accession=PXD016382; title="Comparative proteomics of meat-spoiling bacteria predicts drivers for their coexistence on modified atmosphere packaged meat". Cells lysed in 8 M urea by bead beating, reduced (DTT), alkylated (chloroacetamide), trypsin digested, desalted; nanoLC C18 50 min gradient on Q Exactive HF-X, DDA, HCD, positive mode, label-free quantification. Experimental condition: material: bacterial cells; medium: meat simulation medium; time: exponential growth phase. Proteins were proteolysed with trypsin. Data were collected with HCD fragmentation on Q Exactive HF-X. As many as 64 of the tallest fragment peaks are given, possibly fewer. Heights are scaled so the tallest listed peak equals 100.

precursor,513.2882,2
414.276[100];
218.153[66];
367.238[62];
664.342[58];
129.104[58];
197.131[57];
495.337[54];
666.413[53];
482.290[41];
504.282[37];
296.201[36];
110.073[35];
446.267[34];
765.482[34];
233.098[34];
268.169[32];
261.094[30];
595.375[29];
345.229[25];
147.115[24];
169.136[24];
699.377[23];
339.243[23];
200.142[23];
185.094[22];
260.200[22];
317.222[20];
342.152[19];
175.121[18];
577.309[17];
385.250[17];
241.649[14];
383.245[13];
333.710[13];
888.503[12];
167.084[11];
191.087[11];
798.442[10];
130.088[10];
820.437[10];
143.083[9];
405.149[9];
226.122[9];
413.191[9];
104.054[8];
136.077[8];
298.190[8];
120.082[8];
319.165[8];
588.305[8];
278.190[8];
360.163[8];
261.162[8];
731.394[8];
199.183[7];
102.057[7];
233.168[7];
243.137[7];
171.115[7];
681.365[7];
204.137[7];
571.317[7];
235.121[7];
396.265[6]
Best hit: EMVALHGLR
P(correct): 0.99
PTMs: none | Chemical formula: C44H76N14O12S | Error: +12.7 ppm | Intensity explained: 31% | Bonds covered: 6 of 8 | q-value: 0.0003 | Measured neutral mass: 1024.562 Da | Order not shown by the fragments: E1-M2, G7-L8
Labelled peaks:
175.121 → y1 +R
345.229 → y3 +GL
482.290 → y4 +H
241.649 → y4^2+
595.375 → y5 +L
298.190 → y5^2+
666.413 → y6 +A
333.710 → y6^2+
765.482 → y7 +V
383.245 → y7^2+
261.094 → b2 +EM
360.163 → b3 +V
342.152 → b3-18
413.191 → b4-18
102.057 → a1
233.098 → a2
504.282 → precursor-18^2+
104.054 → Imm-M
110.073 → Imm-H